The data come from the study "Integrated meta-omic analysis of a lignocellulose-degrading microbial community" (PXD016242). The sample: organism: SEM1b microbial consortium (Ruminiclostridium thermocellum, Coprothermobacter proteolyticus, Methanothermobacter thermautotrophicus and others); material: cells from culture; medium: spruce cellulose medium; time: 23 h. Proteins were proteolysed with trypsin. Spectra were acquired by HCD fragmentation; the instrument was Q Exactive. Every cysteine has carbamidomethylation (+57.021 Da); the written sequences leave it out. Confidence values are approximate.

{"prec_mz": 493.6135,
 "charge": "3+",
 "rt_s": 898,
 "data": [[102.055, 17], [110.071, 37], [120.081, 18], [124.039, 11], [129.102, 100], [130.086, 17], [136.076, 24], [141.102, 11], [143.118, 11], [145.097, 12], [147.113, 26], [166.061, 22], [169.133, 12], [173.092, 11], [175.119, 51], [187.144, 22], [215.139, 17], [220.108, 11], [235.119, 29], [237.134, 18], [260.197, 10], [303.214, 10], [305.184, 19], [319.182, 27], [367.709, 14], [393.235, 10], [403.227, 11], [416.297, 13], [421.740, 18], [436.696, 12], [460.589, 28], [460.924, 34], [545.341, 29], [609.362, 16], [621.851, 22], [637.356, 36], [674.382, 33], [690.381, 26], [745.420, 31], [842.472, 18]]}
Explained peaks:
- y1, 175.12
- y2, 303.21
- y3, 416.30
- y4, 545.34
- y5, 674.38
- y6, 745.42
- y7, 842.47
- y7^2, 421.74
- y10^2, 621.85
- y11^2, 690.38
- y11^3, 460.59
- b2, 237.13
- b3, 393.24
- b5, 637.36
- b5^2, 319.18
- b6^2, 367.71
- b7^2, 403.23
- a5, 609.36
- immonium E, 102.06
- immonium H, 110.07
- immonium F, 120.08
- y11^3 isotope, 460.92
Plausible peptides:
1. VHRPFPAEEIKR	99%
Modifications: none; Formula: C67H107N21O17; Calculated mass: 1477.8154 Da; Precursor mass error: +2.2 ppm; Intensity explained: 58%; Cleavages seen: 10 of 11; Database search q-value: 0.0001; From protein: Pyruvate synthase subunit PorA (porA, A0A7J4MVD9); Species: Methanothermobacter thermautotrophicus; Neutral mass: 1477.819 Da; Order taken from the database: P4-F5